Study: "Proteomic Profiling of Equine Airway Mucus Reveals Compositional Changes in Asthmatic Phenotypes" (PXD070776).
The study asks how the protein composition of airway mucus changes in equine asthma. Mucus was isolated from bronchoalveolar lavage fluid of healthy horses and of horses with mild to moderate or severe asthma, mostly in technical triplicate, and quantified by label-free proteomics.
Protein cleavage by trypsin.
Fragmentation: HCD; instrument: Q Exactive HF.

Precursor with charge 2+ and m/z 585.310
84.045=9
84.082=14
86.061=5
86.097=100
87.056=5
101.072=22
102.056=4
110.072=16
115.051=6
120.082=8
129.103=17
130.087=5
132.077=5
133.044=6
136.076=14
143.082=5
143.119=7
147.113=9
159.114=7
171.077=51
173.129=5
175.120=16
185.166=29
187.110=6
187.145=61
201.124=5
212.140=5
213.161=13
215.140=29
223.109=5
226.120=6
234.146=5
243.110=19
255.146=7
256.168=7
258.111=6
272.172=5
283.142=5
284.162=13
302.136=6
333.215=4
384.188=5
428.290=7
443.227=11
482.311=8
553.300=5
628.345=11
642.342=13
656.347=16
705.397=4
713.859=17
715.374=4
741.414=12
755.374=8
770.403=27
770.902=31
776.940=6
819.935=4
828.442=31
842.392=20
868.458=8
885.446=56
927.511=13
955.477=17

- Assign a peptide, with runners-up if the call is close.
  GGQVSVC[+57.0215]PLPR (99%)

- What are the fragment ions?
  175.120 is y1, 272.172 is y2, 482.311 is y4, 642.342 is y5, 741.414 is y6, 828.442 is y7, 927.511 is y8, 115.051 is b2, 243.110 is b3, 255.146 is y2-17, 87.056 is a2, 84.045 is immonium Q-17, 86.097 is immonium L/I, 101.072 is immonium Q, 133.044 is immonium C(cam)